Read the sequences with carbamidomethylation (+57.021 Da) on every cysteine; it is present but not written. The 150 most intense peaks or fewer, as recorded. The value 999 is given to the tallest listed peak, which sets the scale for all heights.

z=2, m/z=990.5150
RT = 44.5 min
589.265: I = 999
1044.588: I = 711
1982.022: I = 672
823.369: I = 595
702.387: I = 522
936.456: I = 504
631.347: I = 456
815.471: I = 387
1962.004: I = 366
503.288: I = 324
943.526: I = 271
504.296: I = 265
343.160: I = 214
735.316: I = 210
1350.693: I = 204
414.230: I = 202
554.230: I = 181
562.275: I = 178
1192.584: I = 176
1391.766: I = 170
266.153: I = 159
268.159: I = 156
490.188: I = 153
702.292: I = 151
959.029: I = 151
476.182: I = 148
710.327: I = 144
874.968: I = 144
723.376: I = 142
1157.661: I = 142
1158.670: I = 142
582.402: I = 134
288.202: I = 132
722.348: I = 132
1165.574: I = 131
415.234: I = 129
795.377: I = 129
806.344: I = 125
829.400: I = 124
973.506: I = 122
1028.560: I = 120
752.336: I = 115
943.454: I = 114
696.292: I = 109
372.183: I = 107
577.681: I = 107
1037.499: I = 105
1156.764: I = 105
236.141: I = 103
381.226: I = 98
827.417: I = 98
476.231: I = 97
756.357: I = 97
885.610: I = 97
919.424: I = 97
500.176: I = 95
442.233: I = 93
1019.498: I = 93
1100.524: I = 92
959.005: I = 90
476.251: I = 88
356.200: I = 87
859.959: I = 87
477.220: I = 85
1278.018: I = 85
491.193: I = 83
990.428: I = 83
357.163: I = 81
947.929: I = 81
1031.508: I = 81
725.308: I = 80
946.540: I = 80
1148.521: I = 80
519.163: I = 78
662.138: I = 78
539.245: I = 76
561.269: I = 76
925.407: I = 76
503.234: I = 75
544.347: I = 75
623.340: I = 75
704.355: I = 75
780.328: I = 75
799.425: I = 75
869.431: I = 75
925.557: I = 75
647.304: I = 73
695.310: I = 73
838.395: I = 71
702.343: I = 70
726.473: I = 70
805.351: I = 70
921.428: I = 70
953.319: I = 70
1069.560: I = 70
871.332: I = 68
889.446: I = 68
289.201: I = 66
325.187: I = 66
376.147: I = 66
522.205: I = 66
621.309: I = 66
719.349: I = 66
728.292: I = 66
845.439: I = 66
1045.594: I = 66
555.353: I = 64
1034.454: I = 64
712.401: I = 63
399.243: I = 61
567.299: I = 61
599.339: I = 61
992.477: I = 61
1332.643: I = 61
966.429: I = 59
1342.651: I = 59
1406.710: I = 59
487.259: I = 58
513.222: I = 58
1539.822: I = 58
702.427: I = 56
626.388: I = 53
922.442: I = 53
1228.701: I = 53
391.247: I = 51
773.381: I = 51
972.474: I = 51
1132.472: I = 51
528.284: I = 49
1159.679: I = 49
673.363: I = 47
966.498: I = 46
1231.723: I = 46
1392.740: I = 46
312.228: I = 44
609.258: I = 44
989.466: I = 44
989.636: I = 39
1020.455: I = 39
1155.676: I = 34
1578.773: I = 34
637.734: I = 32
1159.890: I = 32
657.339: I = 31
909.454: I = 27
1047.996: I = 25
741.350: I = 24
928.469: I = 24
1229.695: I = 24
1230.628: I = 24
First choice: VDNLM[+15.9949]YAITQLAQTNLR (99%)
Elemental formula: C85H142N24O28S
Mass error: +0.4 ppm
Share of listed intensity explained: 41%
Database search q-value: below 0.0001
From protein: Protein QmcA (CCNA_03485, A0A0H3CDE5)
Measured neutral mass: 1979.015 Da
Order not shown by the fragments: V1-L4, L16-R17
Fragment assignments:
589.265: b(5)
1044.588: y(9)
823.369: b(7)
702.387: y(6)
936.456: b(8)
631.347: y(5)
815.471: y(7)
503.288: y(4)
943.526: y(8)
343.160: int. DNL
735.316: b(6)-NH3
1391.766: y(12)
874.968: y(15)-NH3^2
1157.661: y(10)
1158.670: y(10) M+1
288.202: y(2)
1165.574: b(10)
806.344: b(7)-NH3
973.506: b(9)-CH4SO
752.336: b(6)
1037.499: b(9)
919.424: b(8)-NH3
442.233: b(4)
1019.498: b(9)-H2O
1148.521: b(10)-NH3
561.269: a(5)
805.351: b(7)-H2O
1045.594: y(9) M+1
1332.643: b(12)-NH3
1228.701: y(11)
1159.679: y(10) M+2
1020.455: b(9)-NH3
1578.773: b(14)
1229.695: y(11) M+1

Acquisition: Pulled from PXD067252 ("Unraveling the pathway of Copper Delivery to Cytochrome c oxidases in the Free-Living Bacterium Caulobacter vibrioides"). The sample material stems from Caulobacter vibrioides NA1000. Proteins were cut into peptides with trypsin. MS instrument: timsTOF Pro.